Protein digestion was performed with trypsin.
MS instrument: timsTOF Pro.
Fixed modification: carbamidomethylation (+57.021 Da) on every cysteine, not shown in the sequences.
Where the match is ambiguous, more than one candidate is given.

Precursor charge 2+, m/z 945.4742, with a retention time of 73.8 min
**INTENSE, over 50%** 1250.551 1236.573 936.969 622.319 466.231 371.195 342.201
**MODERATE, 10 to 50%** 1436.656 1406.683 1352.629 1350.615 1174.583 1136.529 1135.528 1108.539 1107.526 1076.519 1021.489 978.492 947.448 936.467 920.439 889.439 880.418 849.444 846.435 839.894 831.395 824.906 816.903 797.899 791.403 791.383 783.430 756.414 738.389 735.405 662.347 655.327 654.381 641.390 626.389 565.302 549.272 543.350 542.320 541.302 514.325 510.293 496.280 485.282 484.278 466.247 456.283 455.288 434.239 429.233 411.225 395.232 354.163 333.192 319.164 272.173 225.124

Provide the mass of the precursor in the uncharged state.
Taking the proton mass 1.00728 off the m/z and then multiplying by 2 gives 1888.934 Da.

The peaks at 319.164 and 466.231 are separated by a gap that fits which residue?
The gap comes to 147.067. The residue that fits is phenylalanine (F), residue mass 147.068.

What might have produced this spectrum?
LQELGLEEENLGVFDGK - secure

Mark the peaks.
225.124 b2-NH3, 319.164 y3, 354.163 b3-NH3, 371.195 b3, 456.283 a4, 466.231 y4, 484.278 b4, 541.302 b5, 565.302 y5, 622.319 y6, 626.389 a6, 654.381 b6, 735.405 y7, 783.430 b7, 824.906 y15 2+, 849.444 y8, 880.418 y16-NH3 2+, 936.467 precursor-H2O 2+, 936.969 precursor-NH3 2+, 978.492 y9, 1107.526 y10, 1236.573 y11, 1406.683 y13

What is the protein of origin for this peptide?
Aldehyde dehydrogenase domain-containing protein (EDS130_LOCUS41485, A0A815RWS8, Adineta ricciae), residues 44 to 60; number of other genes with the same peptide: 3.